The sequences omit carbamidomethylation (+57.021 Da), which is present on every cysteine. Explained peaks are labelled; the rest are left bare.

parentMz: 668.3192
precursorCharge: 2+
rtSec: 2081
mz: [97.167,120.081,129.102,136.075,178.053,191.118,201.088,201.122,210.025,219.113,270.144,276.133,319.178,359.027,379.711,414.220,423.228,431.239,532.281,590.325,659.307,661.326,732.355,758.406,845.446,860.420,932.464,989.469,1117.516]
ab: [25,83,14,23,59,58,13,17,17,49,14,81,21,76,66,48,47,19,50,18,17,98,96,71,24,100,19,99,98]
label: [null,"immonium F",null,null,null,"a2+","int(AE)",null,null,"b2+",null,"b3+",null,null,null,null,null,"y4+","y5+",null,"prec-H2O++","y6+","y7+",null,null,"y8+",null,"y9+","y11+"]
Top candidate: FAGAEQAETAANR (near certain)
Modifications: none; Chemical formula: C55H86N18O21; Precursor mass error: +1.8 ppm; Bonds covered: 8 of 12; Measured neutral mass: 1334.624 Da; Stretches of unproven order: F1-A2, A10-R13

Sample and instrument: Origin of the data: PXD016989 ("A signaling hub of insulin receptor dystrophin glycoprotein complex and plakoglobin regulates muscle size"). The sample under study is from Mus musculus. The study asks how plakoglobin, the dystrophin glycoprotein complex and the insulin receptor form a signaling assembly that controls mouse skeletal muscle size. Plakoglobin-containing protein complexes from mouse muscle were purified by chromatography (gel filtration, anion exchange or 6His-plakoglobin pull-down), separated by SDS-PAGE and identified by mass spectrometry. Conditions of this sample: extract: anion exchange (Resource Q) protein complex fraction, SDS-PAGE lane in-gel digest. The enzyme used for digestion was trypsin. Instrument = Q Exactive; fragmentation = HCD.